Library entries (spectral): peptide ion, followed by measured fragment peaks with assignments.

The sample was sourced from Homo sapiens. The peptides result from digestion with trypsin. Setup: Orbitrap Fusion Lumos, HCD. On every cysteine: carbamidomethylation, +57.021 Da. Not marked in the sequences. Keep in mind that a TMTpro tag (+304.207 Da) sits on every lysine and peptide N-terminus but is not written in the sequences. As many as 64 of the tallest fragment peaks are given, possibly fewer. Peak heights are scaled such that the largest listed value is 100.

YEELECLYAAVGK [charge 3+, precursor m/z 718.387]
120.080(9)
136.075(27) imm Y
175.118(3)
178.241(8)
181.060(2)
199.071(4)
229.118(3)
230.170(6)
235.107(9) internal-YA
235.143(3)
243.133(3) internal-EL
246.126(3) internal-CL-CO
263.139(3)
274.121(3) internal-CL
305.214(6) tag ion
306.144(4) internal-YAA
312.155(5)
363.685(4)
388.288(5)
403.198(3)
418.298(4)
420.227(12)
437.184(3) internal-CLY
451.319(33) y1
468.277(4) b1
475.743(3)
484.748(23)
493.261(7)
507.338(6)
508.341(100) y2
519.259(22)
548.372(8)
564.763(19)
575.800(19)
597.320(6) b2
605.320(6)
607.409(38) y3
611.349(3)
621.305(11)
678.446(29) y4
690.412(3)
700.336(5)
701.321(2)
702.836(4)
710.401(4)
726.362(29) b3
739.408(3)
749.483(20) y5
821.436(3) b4-H2O
839.446(30) b4
912.546(8) y6
950.478(3) b5-H2O
967.483(3)
968.488(45) b5
970.523(4)
1036.508(3)
1037.509(41)
1062.512(3)
1100.523(4) a6
1110.505(2) b6-H2O
1127.518(3)
1128.518(36) b6
1150.592(5)
1241.603(25) b7
Chance of being right: 0.99